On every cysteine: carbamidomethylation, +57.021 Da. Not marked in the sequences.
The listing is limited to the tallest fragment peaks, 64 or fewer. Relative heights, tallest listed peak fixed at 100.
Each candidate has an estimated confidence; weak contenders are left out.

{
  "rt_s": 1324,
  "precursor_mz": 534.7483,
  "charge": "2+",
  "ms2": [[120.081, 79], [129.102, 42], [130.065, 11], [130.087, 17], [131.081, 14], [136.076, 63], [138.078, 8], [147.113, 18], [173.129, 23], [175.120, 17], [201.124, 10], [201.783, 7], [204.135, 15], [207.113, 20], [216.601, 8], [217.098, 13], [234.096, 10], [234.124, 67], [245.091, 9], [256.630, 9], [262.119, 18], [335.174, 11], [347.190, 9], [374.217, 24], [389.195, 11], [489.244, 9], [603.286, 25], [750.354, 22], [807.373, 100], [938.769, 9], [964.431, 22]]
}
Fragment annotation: [(175.120, "y1"), (374.217, "y3"), (489.244, "y4"), (603.286, "y5"), (750.354, "y6"), (807.373, "y7"), (262.119, "b2"), (245.091, "b2-NH3"), (234.124, "a2"), (120.081, "imm(F)")]
Peptide: NFGFNDAQR
Confidence: 0.99
Theoretical neutral mass: 1067.4785 Da | Mass error: +3.4 ppm | Share of listed intensity explained: 51% | Bond coverage: 6 of 8 | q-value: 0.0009 | Neutral mass: 1067.482 Da

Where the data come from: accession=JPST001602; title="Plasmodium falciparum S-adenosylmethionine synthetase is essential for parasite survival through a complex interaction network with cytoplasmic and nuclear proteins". Recorded for this sample: organism: Plasmodium falciparum; strain: NF54; extract: streptavidin pull-down of biotinylated proteins; method: nanoLC-MS/MS Orbitrap Exploris 480 DDA positive mode. Peptides were generated by digestion with trypsin. The data were collected using HCD fragmentation.